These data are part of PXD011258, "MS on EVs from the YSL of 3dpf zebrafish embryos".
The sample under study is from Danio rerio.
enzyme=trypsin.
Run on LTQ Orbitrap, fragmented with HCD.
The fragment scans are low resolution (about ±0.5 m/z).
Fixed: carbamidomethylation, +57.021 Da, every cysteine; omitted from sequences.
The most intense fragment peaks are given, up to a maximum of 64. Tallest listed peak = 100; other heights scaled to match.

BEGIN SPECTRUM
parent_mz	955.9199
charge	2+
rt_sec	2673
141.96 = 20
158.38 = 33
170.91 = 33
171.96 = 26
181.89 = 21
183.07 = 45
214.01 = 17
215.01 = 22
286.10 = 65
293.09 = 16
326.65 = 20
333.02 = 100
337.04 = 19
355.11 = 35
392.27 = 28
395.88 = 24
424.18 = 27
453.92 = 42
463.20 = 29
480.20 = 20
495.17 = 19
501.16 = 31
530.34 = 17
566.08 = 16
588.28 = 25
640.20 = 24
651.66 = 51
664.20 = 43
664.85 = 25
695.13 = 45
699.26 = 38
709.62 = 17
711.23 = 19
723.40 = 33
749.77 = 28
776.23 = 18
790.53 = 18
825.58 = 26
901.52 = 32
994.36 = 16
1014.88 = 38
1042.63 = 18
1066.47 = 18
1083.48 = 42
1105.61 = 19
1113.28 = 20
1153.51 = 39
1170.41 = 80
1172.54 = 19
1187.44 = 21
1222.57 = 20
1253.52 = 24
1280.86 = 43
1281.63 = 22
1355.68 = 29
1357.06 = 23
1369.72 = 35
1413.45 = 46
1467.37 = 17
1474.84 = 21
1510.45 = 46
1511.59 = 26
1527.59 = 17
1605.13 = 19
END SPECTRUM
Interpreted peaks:
  333.02 y3 +TGR
  480.20 y4 +F
  640.20 y5 +C
  711.23 y6 +A
  1083.48 y9 +EEN
  1170.41 y10 +S
  1355.68 y12 +GQ
  170.91 b2 +IG
  286.10 b3 +D
  214.01 y2-H2O
  215.01 y2-NH3
  463.20 y4-NH3
  1066.47 y9-NH3
  723.40 b8-H2O
  1253.52 b13-H2O
  1413.45 b14-H2O
Suggested sequence: IGDVNGGQSEENACFTGR
ID confidence: 0.99
Mods: only the fixed ones | Chemical formula: C76H119N25O31S | Intensity explained: 32% | Backbone bonds with an ion: 9 of 17 | Protein's organism: Danio rerio | Measured neutral mass: 1909.825 Da | Order taken from the database: I1-G2, V4-G6, G7-Q8, E10-N12, T16-R18